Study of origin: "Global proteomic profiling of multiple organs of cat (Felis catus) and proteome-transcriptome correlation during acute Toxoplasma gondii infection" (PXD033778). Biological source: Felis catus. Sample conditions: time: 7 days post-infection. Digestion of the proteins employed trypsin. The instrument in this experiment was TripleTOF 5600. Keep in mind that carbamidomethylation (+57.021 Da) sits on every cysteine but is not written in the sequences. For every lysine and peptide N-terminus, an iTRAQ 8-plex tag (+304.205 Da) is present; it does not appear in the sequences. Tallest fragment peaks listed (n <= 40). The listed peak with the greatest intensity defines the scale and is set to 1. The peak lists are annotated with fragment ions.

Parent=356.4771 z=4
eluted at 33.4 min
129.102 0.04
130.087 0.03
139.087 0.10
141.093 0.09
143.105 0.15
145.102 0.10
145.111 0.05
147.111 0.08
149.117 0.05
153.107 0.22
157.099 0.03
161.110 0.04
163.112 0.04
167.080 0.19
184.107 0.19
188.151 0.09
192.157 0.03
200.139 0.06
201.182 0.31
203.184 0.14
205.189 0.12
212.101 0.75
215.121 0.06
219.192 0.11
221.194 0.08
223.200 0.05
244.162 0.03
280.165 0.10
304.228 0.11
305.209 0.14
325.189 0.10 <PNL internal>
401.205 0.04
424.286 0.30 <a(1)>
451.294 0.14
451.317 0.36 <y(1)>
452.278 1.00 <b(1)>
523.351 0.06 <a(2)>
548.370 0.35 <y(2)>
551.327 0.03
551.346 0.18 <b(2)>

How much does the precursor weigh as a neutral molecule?
M = (m/z − 1.00728) × 4 = 1421.879 Da.

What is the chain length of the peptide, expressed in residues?
7 amino acid residues.

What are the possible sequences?
FVPNLPK
P(correct): 98%

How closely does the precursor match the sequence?
Against the calculated m/z of 356.4787, the error is -4.4 ppm.

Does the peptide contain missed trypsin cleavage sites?
Missed cleavages: none.